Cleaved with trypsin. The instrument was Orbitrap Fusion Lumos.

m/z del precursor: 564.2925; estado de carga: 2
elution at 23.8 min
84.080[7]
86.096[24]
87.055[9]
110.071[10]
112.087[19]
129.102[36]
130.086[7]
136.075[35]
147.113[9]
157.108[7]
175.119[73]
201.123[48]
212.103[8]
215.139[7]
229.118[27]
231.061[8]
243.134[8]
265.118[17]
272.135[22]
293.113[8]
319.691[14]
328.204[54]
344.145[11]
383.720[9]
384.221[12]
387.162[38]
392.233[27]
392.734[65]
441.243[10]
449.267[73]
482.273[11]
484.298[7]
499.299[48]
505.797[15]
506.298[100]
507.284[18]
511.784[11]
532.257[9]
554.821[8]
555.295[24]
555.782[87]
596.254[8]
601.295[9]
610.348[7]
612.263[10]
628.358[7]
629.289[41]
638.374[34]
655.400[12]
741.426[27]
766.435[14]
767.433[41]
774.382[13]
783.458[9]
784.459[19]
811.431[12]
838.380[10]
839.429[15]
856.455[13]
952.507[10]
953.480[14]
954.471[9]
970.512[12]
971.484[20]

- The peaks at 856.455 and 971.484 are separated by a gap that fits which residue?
  gap=115.029; residue=aspartate (D); residue mass=115.027

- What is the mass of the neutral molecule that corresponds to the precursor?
  1126.570 Da, from (m/z − 1.00728) × 2.

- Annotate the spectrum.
  175.12: y1, 499.30: y4, 741.43: y6, 856.46: y7, 971.48: y8, 272.14: b2, 387.16: b3, 629.29: b5, 839.43: b7, 157.11: y1-H2O, 482.27: y4-NH3, 612.26: b5-NH3, 601.30: a5, 811.43: a7, 555.30: parent-H2O²⁺, 555.78: parent-NH3²⁺, 344.15: internal DDL, 86.10: imm. L/I, 87.06: imm. N, 112.09: imm. R-NH3

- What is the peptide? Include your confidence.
  RDDLEPINR
ID confidence: 0.99